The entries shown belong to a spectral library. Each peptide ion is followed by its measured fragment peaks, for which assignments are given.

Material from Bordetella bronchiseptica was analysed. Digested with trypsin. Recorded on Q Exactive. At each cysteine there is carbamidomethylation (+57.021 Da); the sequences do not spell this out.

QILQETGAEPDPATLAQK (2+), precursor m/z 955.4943
<pre>
{242.15, 100} (b2)
{214.15, 97} (a2)
{200.10, 94} (int AQ)
{728.43, 90} (y7)
{940.51, 69} (y9)
{175.12, 59}
{1299.72, 58}
{1074.48, 50}
{101.07, 46} (a1)
{635.35, 42}
{258.11, 36} (int QE)
{197.13, 35}
{855.44, 35}
{984.47, 33}
{104.39, 33}
{346.21, 32} (y3)
{1197.61, 31} (y12)
{355.23, 29} (b3)
{129.10, 28} (y1-H2O)
{196.14, 26}
{169.13, 25}
{110.07, 25}
{459.29, 22} (y4)
{136.08, 22}
{217.14, 21}
{1269.60, 20}
{224.14, 20} (b2-H2O)
{417.58, 20}
{595.31, 20} (b5-NH3)
{1298.66, 20} (y13)
{1406.61, 20}
{371.19, 20} (int LQE)
{129.07, 19} (int GA)
{183.08, 18}
{252.13, 18}
{275.17, 18} (y2)
{1335.57, 18}
{337.22, 17} (b3-H2O)
{1166.70, 16}
{1428.70, 16} (y14 isotope)
{120.08, 16}
{258.14, 16} (y2-NH3)
{1165.70, 15}
{1369.68, 15}
{560.34, 15} (y5)
{299.17, 15}
{359.16, 15} (int QET)
{341.14, 15} (int QET-H2O)
{1154.57, 15}
{257.16, 14} (y2-H2O)
{147.11, 14} (y1)
{213.09, 13} (int PD)
{338.21, 13} (b3-NH3)
{1377.69, 13}
{1368.69, 13}
{465.28, 12} (b4-H2O)
{1722.17, 12}
{1069.54, 12}
{143.12, 12}
{245.13, 12}
{1427.70, 12} (y14)
{102.06, 11} (imm E)
{1071.56, 11}
{1207.60, 11}
</pre>
Chance of being right: 0.99

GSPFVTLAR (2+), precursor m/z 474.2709
<pre>
{175.12, 100} (y1)
{120.08, 100} (imm F)
{559.36, 82} (y5)
{217.13, 76}
{706.42, 61} (y6)
{136.08, 55}
{460.29, 48} (y4)
{245.13, 43}
{485.28, 38}
{104.44, 30}
{129.10, 29}
{584.35, 29}
{158.09, 28} (y1-NH3)
{442.25, 26}
{143.12, 24}
{441.75, 24}
{419.24, 24}
{110.07, 23}
{282.18, 21}
{173.13, 21}
{115.09, 20}
{707.44, 19}
{201.12, 18}
{305.18, 18}
{153.00, 16}
{213.09, 16}
{417.72, 16}
{203.10, 16}
{112.09, 15} (imm R-NH3)
{147.11, 15}
{130.09, 14}
{157.13, 13}
{549.28, 13}
{518.27, 13}
{697.43, 13}
{131.12, 12}
{145.06, 12} (b2)
{715.43, 12}
{185.09, 12}
{117.07, 11} (a2)
{803.48, 11} (y7)
{737.38, 11}
{116.07, 10}
{159.08, 10}
{417.77, 10}
{183.15, 10}
{233.17, 9}
{171.11, 9}
{235.15, 9}
{147.08, 8}
{201.69, 8}
{158.31, 8}
</pre>
Chance of being right: 0.99

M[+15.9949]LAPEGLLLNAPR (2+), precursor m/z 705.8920
<pre>
{1079.62, 100} (y10)
{261.13, 82} (b2)
{332.16, 59} (b3)
{233.13, 37} (a2)
{197.13, 36} (b2-CH4SO)
{268.17, 34} (b3-CH4SO)
{798.41, 22}
{853.53, 22} (y8)
{169.13, 20}
{240.13, 15}
{1150.66, 15} (y11)
{274.19, 15}
{136.08, 13}
{120.08, 13}
{298.21, 12}
{227.17, 12}
{683.42, 11} (y6)
{141.10, 10} (int AP-CO)
{175.12, 10} (y1)
{199.18, 10}
{129.10, 9}
{250.15, 9}
{272.17, 9} (y2)
{1013.54, 8}
{227.10, 7} (int PE)
{284.12, 7} (int PEG)
{1012.54, 7}
{570.34, 7} (y5)
{457.25, 7} (y4)
{343.21, 6} (y3)
{982.55, 6}
{255.15, 6} (y2-NH3)
{397.21, 5} (int PEGL)
{254.15, 5}
{314.15, 4} (b3-H2O)
{199.11, 4} (int PE-CO)
{983.57, 4}
{1062.59, 4} (y10-NH3)
{194.13, 4}
{110.07, 4}
{195.11, 4}
{143.12, 4} (int GL-CO)
{130.03, 4}
{367.23, 4}
{369.21, 4}
{911.50, 3}
{385.24, 3}
{120.07, 3}
{1183.64, 3}
{158.09, 3} (y1-NH3)
{510.30, 3}
{684.41, 3}
{540.31, 3} (y10^2+)
{101.07, 3}
{215.14, 3}
{155.08, 3}
{169.10, 3} (int AP)
{130.06, 3}
{201.12, 3}
{328.22, 3}
{482.29, 2}
{480.32, 2}
{1323.73, 2}
{171.11, 2} (int GL)
</pre>
Chance of being right: 0.99

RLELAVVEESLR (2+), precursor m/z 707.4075
<pre>
{175.12, 100} (y1)
{120.08, 88}
{136.08, 78}
{110.07, 70}
{129.10, 62}
{375.23, 34} (y3)
{185.16, 34}
{147.11, 33}
{251.15, 32}
{112.09, 30} (imm R-NH3)
{207.11, 30}
{104.39, 28}
{102.06, 26} (imm E)
{399.23, 25} (b3)
{201.12, 24}
{171.11, 23}
{699.39, 23}
{229.12, 21}
{130.09, 21}
{115.09, 20}
{169.10, 20}
{417.54, 19}
{101.07, 19}
{215.14, 18}
{910.53, 18} (b8)
{271.18, 18} (y2-NH3)
{244.17, 18}
{902.49, 18} (y8)
{682.42, 17} (b6)
{504.28, 17} (y4)
{233.16, 17}
{1126.60, 17} (b10)
{141.10, 17}
{166.06, 17}
{143.12, 16}
{116.07, 16}
{298.14, 16}
{113.07, 16}
{157.11, 15} (y1-H2O)
{199.18, 15}
{1030.53, 15}
{234.12, 15}
{225.17, 15}
{173.13, 15}
{183.15, 15}
{893.50, 14} (b8-NH3)
{158.09, 14} (y1-NH3)
{743.40, 14}
{159.08, 13}
{1016.58, 13}
{214.12, 13}
{187.14, 13}
{261.16, 13}
{1257.70, 13} (y11)
{351.21, 12}
{1039.57, 12} (b9)
{147.06, 12}
{216.10, 12}
{173.09, 12}
{283.10, 12}
{283.14, 11}
{350.22, 11}
{129.07, 11}
{202.08, 11}
</pre>
Chance of being right: 0.99